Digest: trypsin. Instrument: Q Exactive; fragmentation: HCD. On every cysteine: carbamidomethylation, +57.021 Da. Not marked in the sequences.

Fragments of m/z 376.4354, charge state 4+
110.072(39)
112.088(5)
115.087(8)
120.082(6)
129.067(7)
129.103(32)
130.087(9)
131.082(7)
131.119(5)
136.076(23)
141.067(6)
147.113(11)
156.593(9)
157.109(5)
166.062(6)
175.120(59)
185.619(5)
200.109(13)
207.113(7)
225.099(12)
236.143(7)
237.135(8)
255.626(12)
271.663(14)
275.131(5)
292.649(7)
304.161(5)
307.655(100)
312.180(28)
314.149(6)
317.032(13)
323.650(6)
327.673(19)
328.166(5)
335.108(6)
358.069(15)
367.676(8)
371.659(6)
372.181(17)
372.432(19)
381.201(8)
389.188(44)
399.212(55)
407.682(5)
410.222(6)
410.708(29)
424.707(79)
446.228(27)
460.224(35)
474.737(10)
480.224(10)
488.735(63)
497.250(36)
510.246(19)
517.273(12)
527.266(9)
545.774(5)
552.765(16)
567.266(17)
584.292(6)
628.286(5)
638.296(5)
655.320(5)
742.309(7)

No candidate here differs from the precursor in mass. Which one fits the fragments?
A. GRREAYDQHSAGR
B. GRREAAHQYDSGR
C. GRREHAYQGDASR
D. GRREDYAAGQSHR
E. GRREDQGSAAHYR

GRREDYAAGQSHR (D). Matching b and y ions: 7 for A, 2 for B, 2 for C, 16 for D and 4 for E.

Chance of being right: 0.99
Marked peaks: Imm-H 110.072; Imm-R-NH3 112.088; internal AG 129.067; Imm-Y 136.076; y2²⁺ 156.593; y1-H2O 157.109; y1 175.120; b3²⁺ 185.619; y3²⁺ 200.109; internal SH 225.099; y4-NH3²⁺ 255.626; y5²⁺ 292.649; b5²⁺ 307.655; y2 312.180; y6²⁺ 328.166; precursor-NH3⁴⁺ 372.181; precursor-NH3⁴⁺+i 372.432; y3-H2O 381.201; b6²⁺ 389.188; y3 399.212; b7²⁺ 424.707; b8²⁺ 460.224; b9-NH3²⁺ 480.224; b9²⁺ 488.735; y4-NH3 510.246; y4 527.266; b10²⁺ 552.765; y5-NH3 567.266; y5 584.292; y6-NH3 638.296